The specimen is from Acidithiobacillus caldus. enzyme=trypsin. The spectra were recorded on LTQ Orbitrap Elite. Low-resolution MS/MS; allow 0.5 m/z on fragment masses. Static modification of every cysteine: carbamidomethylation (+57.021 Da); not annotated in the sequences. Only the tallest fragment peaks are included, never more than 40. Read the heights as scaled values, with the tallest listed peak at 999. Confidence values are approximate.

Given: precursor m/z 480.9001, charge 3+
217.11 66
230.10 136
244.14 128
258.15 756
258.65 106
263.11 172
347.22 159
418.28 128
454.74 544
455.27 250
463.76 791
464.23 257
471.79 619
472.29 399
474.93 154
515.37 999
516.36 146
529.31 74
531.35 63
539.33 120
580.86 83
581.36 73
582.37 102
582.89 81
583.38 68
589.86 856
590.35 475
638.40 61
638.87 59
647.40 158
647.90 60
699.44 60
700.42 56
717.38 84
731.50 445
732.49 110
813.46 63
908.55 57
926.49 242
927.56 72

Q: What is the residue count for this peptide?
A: It has 13 residues.

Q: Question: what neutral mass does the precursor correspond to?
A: First m/z − 1.00728, then × 3: 1439.678 Da.

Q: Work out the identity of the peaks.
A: 258.65 -> y5++, 263.11 -> b2, 347.22 -> y3, 418.28 -> y4, 454.74 -> b8-H2O++, 463.76 -> b8++, 474.93 -> p-H2O+++, 515.37 -> y5, 516.36 -> y5 isotope, 580.86 -> y11-H2O++, 589.86 -> y11++, 638.40 -> y12-H2O++, 647.40 -> y12++, 926.49 -> b8, 927.56 -> b8 isotope

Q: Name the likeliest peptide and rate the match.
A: FDTGRGYEPAATR - 0.99

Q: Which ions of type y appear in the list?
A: y3, y4, y5, y11 and y12.

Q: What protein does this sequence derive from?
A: DNA-directed RNA polymerase subunit alpha (rpoA, A0A1E7YTV7), residues 144 to 156.

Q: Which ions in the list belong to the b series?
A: b2 and b8.